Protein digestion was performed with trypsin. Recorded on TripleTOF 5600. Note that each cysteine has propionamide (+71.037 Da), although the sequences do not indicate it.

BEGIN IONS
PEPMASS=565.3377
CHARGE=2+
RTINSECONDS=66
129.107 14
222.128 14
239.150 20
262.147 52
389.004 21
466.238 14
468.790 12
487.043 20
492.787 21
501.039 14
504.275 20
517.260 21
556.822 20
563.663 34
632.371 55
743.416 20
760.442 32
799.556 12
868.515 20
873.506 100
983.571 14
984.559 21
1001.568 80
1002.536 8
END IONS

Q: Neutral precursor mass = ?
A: From (m/z − 1.00728) × 2 we get 1128.661 Da.

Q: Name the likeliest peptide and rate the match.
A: {"KQLQKLESR": "99%"}

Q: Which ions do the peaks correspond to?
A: b2-H2O (239.150), y2 (262.147), y8-NH3^2 (492.787), y4 (504.275), prec-NH3^2 (556.822), y5 (632.371), y6-NH3 (743.416), y6 (760.442), b7 (868.515), y7 (873.506), y8-H2O (983.571), y8-NH3 (984.559), y8 (1001.568)

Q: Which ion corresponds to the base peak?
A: Identity of m/z 873.506: y7 - the last 7 residues (LQKLESR), charge 1+.

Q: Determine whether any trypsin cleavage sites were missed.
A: Yes; the enzyme missed 2, after K1 and K5.

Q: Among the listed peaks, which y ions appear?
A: y2, y4, y5, y6, y7 and y8.